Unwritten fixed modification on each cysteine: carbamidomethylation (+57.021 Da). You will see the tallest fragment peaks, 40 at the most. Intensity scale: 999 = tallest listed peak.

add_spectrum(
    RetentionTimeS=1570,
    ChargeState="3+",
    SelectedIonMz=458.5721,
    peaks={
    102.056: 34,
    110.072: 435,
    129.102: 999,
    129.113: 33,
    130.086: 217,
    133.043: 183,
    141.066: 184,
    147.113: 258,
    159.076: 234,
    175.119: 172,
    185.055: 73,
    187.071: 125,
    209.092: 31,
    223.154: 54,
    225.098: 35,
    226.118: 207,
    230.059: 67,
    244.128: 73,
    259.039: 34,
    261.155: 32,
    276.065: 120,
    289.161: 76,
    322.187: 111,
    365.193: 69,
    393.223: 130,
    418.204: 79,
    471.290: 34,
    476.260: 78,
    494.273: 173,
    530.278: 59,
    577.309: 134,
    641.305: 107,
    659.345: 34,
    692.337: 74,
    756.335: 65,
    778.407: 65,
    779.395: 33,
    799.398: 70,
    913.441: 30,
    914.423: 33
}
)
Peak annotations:
y1 +K: 147.113
y2 +N: 261.155
y9(2+): 530.278
b2 +GE: 187.071
y1-H2O: 129.102
y1-NH3: 130.086
y2-NH3: 244.128
a2: 159.076
immonium E: 102.056
immonium R: 129.113
ID: GEKDELRDAVNK
Posterior probability: 0.90
Error: -0.1 ppm
Explained intensity: 41%
Bonds covered: 4 of 11
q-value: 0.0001
Observed mass: 1372.694 Da
Order taken from the database: G1-E2, D4-V10
Probable second peptide in the scan: CDM[Oxidation]TAFR/2 at m/z 458.69, with y1 175.119, b2 276.065, y2 322.187, y3 393.223, y4 494.273, y5 641.305, y6 756.335

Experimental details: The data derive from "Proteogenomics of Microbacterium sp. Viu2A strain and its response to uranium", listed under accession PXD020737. Sample origin: Microbacterium sp. Conditions of this sample: strain: Viu2A. Digested with trypsin. The mass spectrometer used for acquisition was Q Exactive HF.